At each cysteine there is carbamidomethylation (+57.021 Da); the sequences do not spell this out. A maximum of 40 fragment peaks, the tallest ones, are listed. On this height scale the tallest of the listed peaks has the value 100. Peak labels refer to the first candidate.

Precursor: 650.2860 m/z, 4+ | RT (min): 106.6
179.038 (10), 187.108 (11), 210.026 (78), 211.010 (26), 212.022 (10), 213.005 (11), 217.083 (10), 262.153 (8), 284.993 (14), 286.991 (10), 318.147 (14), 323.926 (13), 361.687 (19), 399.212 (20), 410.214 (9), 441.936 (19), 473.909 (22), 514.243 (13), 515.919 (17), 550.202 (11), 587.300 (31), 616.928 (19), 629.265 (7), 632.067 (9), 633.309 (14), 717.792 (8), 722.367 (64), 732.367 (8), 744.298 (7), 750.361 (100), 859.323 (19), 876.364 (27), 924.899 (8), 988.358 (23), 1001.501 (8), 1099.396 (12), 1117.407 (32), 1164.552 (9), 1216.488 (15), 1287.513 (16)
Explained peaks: 262.15 (y2), 399.21 (y3), 514.24 (y4), 629.27 (y5), 744.30 (y6), 859.32 (y7), 988.36 (y8), 1117.41 (y9), 1216.49 (y10), 1287.51 (y11), 717.79 (y12^2), 876.36 (y15^2), 924.90 (y16^2), 616.93 (y16^3), 587.30 (b5), 750.36 (b6), 1001.50 (b9), 1164.55 (b10), 1099.40 (y9-H2O), 550.20 (y9-H2O^2), 732.37 (b13-H2O^2), 722.37 (a6), 318.15 (internal GYP), 633.31 (internal PPGYFA)
Sequences that fit:
* MREIGYPPGYFAVEEDDDDHSR - secure
PTMs: none | Chemical formula: C112H160N30O40S | Precursor mass error: +0.8 ppm | Matched intensity: 63% | Bond coverage: 15 of 21 | Observed mass: 2597.115 Da | Order taken from the database: M1-G5, P8-G9, S21-R22

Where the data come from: Source organism: Arabidopsis thaliana. Co-immunoprecipitation with tagged NEXT complex subunits (ZCCHC8A, ZCCHC8B, RBM7) and SERRATE from Arabidopsis flowers was used to identify interaction partners, compared with control IPs in wild-type Col-0. The study tests whether SERRATE recruits the nuclear exosome targeting complex to degrade primary miRNA precursors. The sample was digested using trypsin. The mass spectrometer was Q Exactive.